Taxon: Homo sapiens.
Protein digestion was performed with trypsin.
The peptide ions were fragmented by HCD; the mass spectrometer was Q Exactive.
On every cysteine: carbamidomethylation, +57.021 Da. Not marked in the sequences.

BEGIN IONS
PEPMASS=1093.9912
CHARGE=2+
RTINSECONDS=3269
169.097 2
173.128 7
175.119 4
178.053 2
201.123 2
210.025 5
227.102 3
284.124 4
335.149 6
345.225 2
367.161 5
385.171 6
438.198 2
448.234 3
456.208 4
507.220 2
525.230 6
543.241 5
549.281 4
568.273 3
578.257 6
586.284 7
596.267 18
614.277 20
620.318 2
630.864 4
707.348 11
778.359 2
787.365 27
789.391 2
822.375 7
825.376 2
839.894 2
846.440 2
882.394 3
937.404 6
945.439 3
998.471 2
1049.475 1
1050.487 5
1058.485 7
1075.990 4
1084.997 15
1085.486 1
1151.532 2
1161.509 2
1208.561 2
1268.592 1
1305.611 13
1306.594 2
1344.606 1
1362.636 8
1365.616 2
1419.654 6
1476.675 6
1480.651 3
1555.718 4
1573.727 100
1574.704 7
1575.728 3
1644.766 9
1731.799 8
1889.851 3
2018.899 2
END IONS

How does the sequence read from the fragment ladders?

Precursor at m/z 1093.9912 and 2+, hence neutral mass 2185.968 Da.

y series (read from the C-terminus; start 19.018, water plus a proton):
y1 175.119: +156.101 = R
y2 335.149: +160.030 = C(+57.02)
y3 448.234: +113.085 = L/I
y4 549.281: +101.047 = T
y5 620.318: +71.037 = A
y6 707.348: +87.030 = S
y7 822.375: +115.027 = D
y8 937.404: +115.029 = D
y9 1050.487: +113.083 = L/I
y10 1151.532: +101.045 = T
y11 1208.561: +57.029 = G
y12 1305.611: +97.050 = P
y13 1362.636: +57.025 = G
y14 1419.654: +57.018 = G
y15 1476.675: +57.021 = G
y16 1573.727: +97.052 = P
y17 1644.766: +71.039 = A
y18 1731.799: +87.033 = S
y20 1889.851: +158.052 = possibly A + S, or G + T (order not shown)
y21 2018.899: +129.048 = E
Gap between the last y ion and the whole peptide (MH+): 168.08 = possibly A + P (order not shown)

Reading the b ions from the N-terminus, with a proton (1.007) as the start:
b2 169.097: +168.090 = possibly A + P (order not shown)
b ion 456.208: +287.111 = possibly T + W (order not shown)
b ion 543.241: +87.033 = S
b ion 614.277: +71.036 = A
b ion 825.376: +211.099 = possibly N + P (order not shown)
b ion 882.394: +57.018 = G
b ion 1365.616: +483.222 = residues not identified by this step
b ion 1480.651: +115.035 = D

Reading, N- to C-terminus: <168.090>E<158.052>SAPGGGPGTLDDSATLCR (unresolved stretches are given as masses). I and L are not distinguished.

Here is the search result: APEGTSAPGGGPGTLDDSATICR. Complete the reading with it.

- AP: calculated 168.090, observed 168.090
- GT: calculated 158.069, observed 158.052
Calculated mass 2185.991 Da; observed 2185.968 Da.

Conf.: 90%
Interpreted peaks: 175.119 (y1+ +R), 335.149 (y2+ +C), 448.234 (y3+ +I), 549.281 (y4+ +T), 620.318 (y5+ +A), 707.348 (y6+ +S), 822.375 (y7+ +D), 937.404 (y8+ +D), 1050.487 (y9+ +L), 1151.532 (y10+ +T), 1208.561 (y11+ +G), 1305.611 (y12+ +P), 1362.636 (y13+ +G), 1419.654 (y14+ +G), 1476.675 (y15+ +G), 1573.727 (y16+ +P), 787.365 (y16++), 1644.766 (y17+ +A), 1731.799 (y18+ +S), 1889.851 (y20+ +GT), 945.439 (y20++), 2018.899 (y21+ +E), 1058.485 (y22++ +P), 169.097 (b2+ +AP), 456.208 (b5+ +EGT), 543.241 (b6+ +S), 614.277 (b7+ +A), 825.376 (b10+ +PGG), 882.394 (b11+ +G), 1365.616 (b16+), 1480.651 (b17+ +D), 1555.718 (y16-H2O+), 778.359 (y16-H2O++), 1049.475 (y22-H2O++), 438.198 (b5-H2O+), 525.230 (b6-H2O+), 596.267 (b7-H2O+), 586.284 (a7+), 1084.997 (precursor-H2O++), 1085.486 (precursor-NH3++), 227.102 (int(PE)), 284.124 (int(PEG)), 385.171 (int(PEGT))